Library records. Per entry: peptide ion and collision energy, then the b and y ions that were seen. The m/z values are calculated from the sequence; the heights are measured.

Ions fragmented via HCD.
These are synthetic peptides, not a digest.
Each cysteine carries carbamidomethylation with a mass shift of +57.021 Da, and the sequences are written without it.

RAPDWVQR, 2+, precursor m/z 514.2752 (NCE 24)
175.119,22.52 y1
228.146,5.97 b2
303.178,1.73 y2
363.190,3.38 b6++
400.706,4.35 y6++
427.219,1.34 b7++
440.225,96.19 b4
588.325,100.00 y4
626.305,9.36 b5
725.373,16.59 b6
800.405,10.93 y6
853.432,19.10 b7
871.442,16.70 y7

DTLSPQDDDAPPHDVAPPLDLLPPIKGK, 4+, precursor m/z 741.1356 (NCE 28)
147.113,2.23 y1
204.134,5.23 y2
217.082,22.24 b2
320.213,21.64 y6++
330.166,12.37 b3
332.229,4.92 y3
376.755,2.70 y7++
417.198,19.13 b4
542.366,10.31 y5
639.419,100.00 y6
644.405,54.35 y12++
679.924,3.40 y13++
752.503,8.82 y7
837.866,2.70 b16++
849.115,18.62 y24+++
865.587,2.82 y8
878.125,5.70 y25+++
886.392,2.47 b17++
952.554,9.32 y18++
980.614,7.21 y9
988.072,4.67 y19++
1160.613,4.92 y22++
1190.751,5.22 y11
1287.803,18.46 y12
1358.841,4.01 y13
1674.724,2.15 b16

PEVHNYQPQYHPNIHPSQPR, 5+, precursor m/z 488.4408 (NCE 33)
175.119,22.39 y1
227.103,25.59 b2
232.119,10.92 b4++
272.172,19.25 y2
289.140,24.39 b5++
292.661,56.69 y5++
326.171,9.33 b3
349.189,7.97 y9+++
361.191,10.27 y6++
370.672,19.80 b6++
400.230,14.87 y3
434.701,21.51 b7++
463.230,17.09 b4
483.227,7.59 b8++
487.262,49.49 y4
523.281,38.04 y9++
524.267,31.13 y13+++
577.273,23.07 b5
584.315,100.00 y5
591.810,9.19 y10++
697.318,11.51 b11++
721.374,11.46 y6
740.336,11.72 b6
785.897,18.63 y13++
802.866,11.65 b13++
1045.554,13.06 y9

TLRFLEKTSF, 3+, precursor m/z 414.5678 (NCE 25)
166.086,22.77 y1
186.124,1.72 b3++
215.139,5.89 b2
253.118,7.92 y2
259.658,2.24 b4++
316.200,2.94 b5++
354.166,3.81 y3
362.697,1.34 y6++
371.240,6.08 b3
380.721,0.57 b6++
444.769,3.68 b7++
482.261,13.85 y4
495.293,3.03 b8++
514.282,84.08 y8++
518.309,15.31 b4
538.809,11.64 b9++
570.824,100.00 y9++
611.304,32.67 y5
631.393,7.24 b5
724.388,3.38 y6
760.435,5.54 b6
871.456,0.66 y7
888.530,2.96 b7

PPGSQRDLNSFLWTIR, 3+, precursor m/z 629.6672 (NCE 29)
175.119,4.62 y1
195.113,1.15 b2
288.203,0.93 y2
344.711,0.93 y5++
369.680,2.73 b7++
389.251,3.54 y3
483.244,1.55 b9++
526.760,2.77 b10++
575.324,10.69 y9++
575.330,10.69 y4
600.294,3.45 b11++
656.836,3.25 b12++
688.414,8.58 y5
710.888,0.82 y11++
749.875,1.27 b13++
774.918,1.84 y12++
800.399,1.75 b14++
818.434,3.16 y13++
835.482,3.21 y6
846.944,23.39 y14++
895.471,100.00 y15++
922.515,2.96 y7
1036.557,1.35 y8
1149.641,1.32 y9